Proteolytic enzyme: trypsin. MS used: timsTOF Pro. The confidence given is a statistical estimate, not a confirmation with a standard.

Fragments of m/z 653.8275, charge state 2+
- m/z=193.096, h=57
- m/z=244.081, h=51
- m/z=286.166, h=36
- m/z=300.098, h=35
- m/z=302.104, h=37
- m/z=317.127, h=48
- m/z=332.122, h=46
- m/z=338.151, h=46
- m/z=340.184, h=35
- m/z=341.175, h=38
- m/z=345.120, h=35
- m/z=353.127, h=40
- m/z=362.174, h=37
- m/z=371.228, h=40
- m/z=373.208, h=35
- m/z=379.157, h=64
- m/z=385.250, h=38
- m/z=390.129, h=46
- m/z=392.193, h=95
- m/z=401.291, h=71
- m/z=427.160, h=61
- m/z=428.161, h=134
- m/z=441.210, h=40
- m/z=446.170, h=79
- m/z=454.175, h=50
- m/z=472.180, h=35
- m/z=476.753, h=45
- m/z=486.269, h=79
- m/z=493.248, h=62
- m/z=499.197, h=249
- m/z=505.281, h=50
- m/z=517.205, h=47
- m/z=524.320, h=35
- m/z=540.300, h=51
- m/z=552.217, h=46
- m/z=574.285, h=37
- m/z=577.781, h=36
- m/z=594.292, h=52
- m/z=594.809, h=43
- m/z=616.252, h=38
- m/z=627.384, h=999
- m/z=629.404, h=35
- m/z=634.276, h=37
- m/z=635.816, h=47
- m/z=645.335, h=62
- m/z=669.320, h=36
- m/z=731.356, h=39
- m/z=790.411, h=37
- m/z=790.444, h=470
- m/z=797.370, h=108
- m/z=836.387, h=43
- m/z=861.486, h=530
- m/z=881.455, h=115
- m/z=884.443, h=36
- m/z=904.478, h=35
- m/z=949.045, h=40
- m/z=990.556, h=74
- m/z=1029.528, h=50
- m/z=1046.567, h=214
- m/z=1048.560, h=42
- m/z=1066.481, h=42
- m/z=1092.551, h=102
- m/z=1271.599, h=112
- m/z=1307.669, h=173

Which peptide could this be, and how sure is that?
EMGQAYPELIR
Confidence in the match: 0.99

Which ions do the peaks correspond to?
300.098  b3-H2O
317.127  int(MGQ)
401.291  y3
428.161  b4-H2O
446.170  b4
486.269  y8-H2O^2+
499.197  b5-H2O
517.205  b5
627.384  y5
790.444  y6
861.486  y7
1029.528  y9-NH3
1046.567  y9

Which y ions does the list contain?
y3, y5, y6, y7 and y9.

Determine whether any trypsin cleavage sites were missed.
There are none.